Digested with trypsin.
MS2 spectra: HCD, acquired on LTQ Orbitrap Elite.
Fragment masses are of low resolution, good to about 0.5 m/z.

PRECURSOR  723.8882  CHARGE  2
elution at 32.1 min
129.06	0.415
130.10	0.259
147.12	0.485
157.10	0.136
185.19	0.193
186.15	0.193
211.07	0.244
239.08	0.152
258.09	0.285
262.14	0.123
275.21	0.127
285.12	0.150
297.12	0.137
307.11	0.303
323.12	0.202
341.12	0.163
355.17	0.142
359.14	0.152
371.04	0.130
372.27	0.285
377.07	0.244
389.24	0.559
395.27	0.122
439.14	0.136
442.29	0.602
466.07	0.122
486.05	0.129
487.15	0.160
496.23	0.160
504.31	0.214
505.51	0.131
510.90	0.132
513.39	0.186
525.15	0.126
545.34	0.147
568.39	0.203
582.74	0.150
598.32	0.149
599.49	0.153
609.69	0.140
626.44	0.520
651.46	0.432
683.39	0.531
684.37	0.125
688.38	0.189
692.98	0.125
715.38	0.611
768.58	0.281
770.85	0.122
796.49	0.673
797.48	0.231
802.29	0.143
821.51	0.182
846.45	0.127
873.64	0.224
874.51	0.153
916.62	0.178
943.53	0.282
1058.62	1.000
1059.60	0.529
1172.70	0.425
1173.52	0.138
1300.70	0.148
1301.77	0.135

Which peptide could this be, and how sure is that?
ARVDAIGIFDNQK (confident, 99%)

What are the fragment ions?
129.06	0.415 y1-H2O
130.10	0.259 ?
147.12	0.485 y1
157.10	0.136 ?
185.19	0.193 ?
186.15	0.193 ?
211.07	0.244 b2-NH3
239.08	0.152 ?
258.09	0.285 ?
262.14	0.123 ?
275.21	0.127 y2
285.12	0.150 ?
297.12	0.137 ?
307.11	0.303 ?
323.12	0.202 ?
341.12	0.163 ?
355.17	0.142 ?
359.14	0.152 ?
371.04	0.130 ?
372.27	0.285 y3-NH3
377.07	0.244 ?
389.24	0.559 y3
395.27	0.122 ?
439.14	0.136 ?
442.29	0.602 b4
466.07	0.122 ?
486.05	0.129 ?
487.15	0.160 ?
496.23	0.160 b5-NH3
504.31	0.214 y4
505.51	0.131 ?
510.90	0.132 ?
513.39	0.186 b5
525.15	0.126 ?
545.34	0.147 ?
568.39	0.203 ?
582.74	0.150 ?
598.32	0.149 ?
599.49	0.153 ?
609.69	0.140 ?
626.44	0.520 b6
651.46	0.432 y5
683.39	0.531 b7
684.37	0.125 b7 iso1
688.38	0.189 y12^2
692.98	0.125 ?
715.38	0.611 prec-H2O^2
768.58	0.281 ?
770.85	0.122 ?
796.49	0.673 b8
797.48	0.231 b8 iso1
802.29	0.143 ?
821.51	0.182 y7
846.45	0.127 ?
873.64	0.224 ?
874.51	0.153 ?
916.62	0.178 ?
943.53	0.282 b9
1058.62	1.000 b10
1059.60	0.529 b10 iso1
1172.70	0.425 b11
1173.52	0.138 b11 iso1
1300.70	0.148 b12
1301.77	0.135 b12 iso1

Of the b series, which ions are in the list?
b4, b5, b6, b7, b8, b9, b10, b11 and b12.